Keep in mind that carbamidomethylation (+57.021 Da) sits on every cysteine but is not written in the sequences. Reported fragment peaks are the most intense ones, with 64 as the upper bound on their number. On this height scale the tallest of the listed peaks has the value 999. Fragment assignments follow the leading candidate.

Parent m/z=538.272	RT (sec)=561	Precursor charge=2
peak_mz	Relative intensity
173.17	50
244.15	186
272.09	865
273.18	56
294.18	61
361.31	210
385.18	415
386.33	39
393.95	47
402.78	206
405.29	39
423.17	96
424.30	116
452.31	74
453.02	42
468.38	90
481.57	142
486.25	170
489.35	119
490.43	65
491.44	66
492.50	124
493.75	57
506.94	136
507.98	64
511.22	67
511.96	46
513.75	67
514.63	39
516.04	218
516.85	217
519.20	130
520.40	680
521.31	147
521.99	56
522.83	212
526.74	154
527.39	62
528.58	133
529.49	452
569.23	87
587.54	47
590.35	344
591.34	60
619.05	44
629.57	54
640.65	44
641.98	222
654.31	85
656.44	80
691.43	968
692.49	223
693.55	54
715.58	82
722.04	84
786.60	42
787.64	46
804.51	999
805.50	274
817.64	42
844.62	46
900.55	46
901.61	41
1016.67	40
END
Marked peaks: 173.17: b2 | 244.15: a3 | 272.09: b3 | 361.31: y3 | 385.18: b4 | 386.33: b4 isotope | 402.78: y7++ | 452.31: y8++ | 468.38: b5-H2O | 486.25: b5 | 489.35: y4 | 529.49: precursor-H2O++ | 569.23: b6-H2O | 587.54: b6 | 590.35: y5 | 591.34: y5 isotope | 691.43: y6 | 692.49: y6 isotope | 715.58: b7 | 786.60: y7-H2O | 804.51: y7 | 805.50: y7 isotope | 844.62: b8
Candidate: DGVITTQEGR
Estimated confidence: 0.99
Modified residues: none | Intensity explained: 59% | Bond coverage: 7 of 9 | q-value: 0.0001 | From protein: Chaperonin Hsp60, mitochondrial, putative (Tb11.01.6680, Q381T1) | Location: 185-194 | Precursor neutral mass: 1074.529 Da | Order not shown by the fragments: D1-G2, G9-R10

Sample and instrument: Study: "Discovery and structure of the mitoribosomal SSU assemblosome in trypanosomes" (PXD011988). The sample was obtained from Trypanosoma brucei brucei TREU927. Recorded for this sample: strain: TREU927; material: affinity-purified mitoribosomal small subunit assembly intermediate. The protease here was trypsin. MS used: LTQ Orbitrap Elite. Expect fragment mass errors of up to 0.5 m/z.